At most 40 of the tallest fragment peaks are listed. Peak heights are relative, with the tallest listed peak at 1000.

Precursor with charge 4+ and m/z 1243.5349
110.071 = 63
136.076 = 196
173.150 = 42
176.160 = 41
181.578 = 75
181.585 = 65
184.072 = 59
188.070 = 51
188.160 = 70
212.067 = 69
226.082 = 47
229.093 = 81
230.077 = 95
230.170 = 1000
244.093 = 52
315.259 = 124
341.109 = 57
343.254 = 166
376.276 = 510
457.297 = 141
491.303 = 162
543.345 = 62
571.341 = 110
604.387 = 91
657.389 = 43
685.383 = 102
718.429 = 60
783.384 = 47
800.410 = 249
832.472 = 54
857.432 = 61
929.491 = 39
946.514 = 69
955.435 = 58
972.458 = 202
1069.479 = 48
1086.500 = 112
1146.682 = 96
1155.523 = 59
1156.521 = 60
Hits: {"[TMT6plex]-LNNNDGDNS[Phospho]YDNENDMINNDYNERHSGNNSYINNNLDK[TMT6plex]": "very weak, 30%", "[TMT6plex]-LNNNDGDNSYDNENDMINNDYNERHSGNNS[Phospho]YINNNLDK[TMT6plex]": "very weak, 20%", "[TMT6plex]-LNNNDGDNSYDNENDMINNDYNERHS[Phospho]GNNSYINNNLDK[TMT6plex]": "very weak, 20%", "[TMT6plex]-LNNNDGDNSYDNENDMINNDY[Phospho]NERHSGNNSYINNNLDK[TMT6plex]": "very weak, 5%", "other": "very weak, 25%"}
Identified fragments, assuming the first:
230.170: whole tag
376.276: y1
800.410: b5
972.458: b7
136.076: imm(Y)
343.254: b1
491.303: y2
457.297: b2
315.259: a1
1086.500: b8
571.341: b3
685.383: b4
230.077: internal ND
604.387: y3
229.093: internal NN
946.514: y6
110.071: imm(H)
543.345: a3
857.432: b6
718.429: y4
1156.521: b9-H3PO4 isotope
1155.523: b9-H3PO4
955.435: b7-NH3
832.472: y5
244.093: internal NE
1069.479: b8-NH3
783.384: b5-NH3
226.082: internal NE-H2O
657.389: a4
929.491: y6-NH3

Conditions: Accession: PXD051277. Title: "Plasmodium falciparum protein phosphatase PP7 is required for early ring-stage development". Taxon: Plasmodium falciparum 3D7. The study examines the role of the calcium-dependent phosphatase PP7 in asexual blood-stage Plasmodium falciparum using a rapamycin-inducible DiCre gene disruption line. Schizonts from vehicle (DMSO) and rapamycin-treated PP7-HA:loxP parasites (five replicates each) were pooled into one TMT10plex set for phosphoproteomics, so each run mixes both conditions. The sample: strain: 3D7 DiCre PP7-HA:loxP; material: schizonts (saponin-lysed parasite pellet); medium: RPMI 1640 with Albumax II in human erythrocytes; extract: SMOAC phosphopeptide enrichment, basic reversed-phase fractionation; tmt channels: vehicle (DMSO) vs rapamycin-induced PP7 disruption, 5 each; fraction: fraction 4. Cleaved with trypsin. Recorded with HCD fragmentation (instrument: Orbitrap Eclipse).